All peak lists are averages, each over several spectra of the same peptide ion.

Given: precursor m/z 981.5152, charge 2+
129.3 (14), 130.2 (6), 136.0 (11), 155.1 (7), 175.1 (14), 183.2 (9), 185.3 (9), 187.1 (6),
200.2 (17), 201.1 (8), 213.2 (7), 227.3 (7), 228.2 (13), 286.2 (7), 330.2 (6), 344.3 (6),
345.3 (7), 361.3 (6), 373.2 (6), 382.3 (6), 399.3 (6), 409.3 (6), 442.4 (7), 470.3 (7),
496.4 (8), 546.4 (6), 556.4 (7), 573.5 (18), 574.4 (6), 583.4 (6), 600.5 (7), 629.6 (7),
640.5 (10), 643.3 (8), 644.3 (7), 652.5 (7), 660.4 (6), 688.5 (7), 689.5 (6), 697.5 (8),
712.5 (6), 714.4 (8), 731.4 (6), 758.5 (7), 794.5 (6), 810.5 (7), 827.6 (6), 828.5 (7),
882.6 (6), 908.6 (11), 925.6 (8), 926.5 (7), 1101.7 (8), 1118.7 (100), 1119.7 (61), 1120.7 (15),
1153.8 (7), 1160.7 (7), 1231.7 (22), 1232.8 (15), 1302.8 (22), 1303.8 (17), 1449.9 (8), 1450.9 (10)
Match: NINGNFALPLGYDLVWR
Probability: 99%
Elemental formula: C92H136N24O24
Calculated monoisotopic mass: 1961.0159 Da
Explained intensity: 61%
Explained peaks: 1118.7 (y9); 1119.7 (y9 isotope); 1302.8 (y11); 1231.7 (y10); 573.5 (y4); 200.2 (a2); 1303.8 (y11 isotope); 1232.8 (y10 isotope); 175.1 (y1); 228.2 (b2); 136.0 (Imm-Y); 908.6 (y7); 1101.7 (y9-NH3); 1449.9 (y12); 714.4 (b7-NH3); 496.4 (b5-NH3); 643.3 (b6-NH3); 688.5 (y5); 442.4 (y3-H2O); 556.4 (y4-NH3); 361.3 (y2); 399.3 (b4); 574.4 (y4 isotope); 827.6 (b8-NH3); 731.4 (b7); 382.3 (b4-NH3); 660.4 (b6)

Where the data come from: Sample origin: Zea mays. Fragmentation: HCD. Fragments were measured at unit resolution, so match them within 0.5 m/z.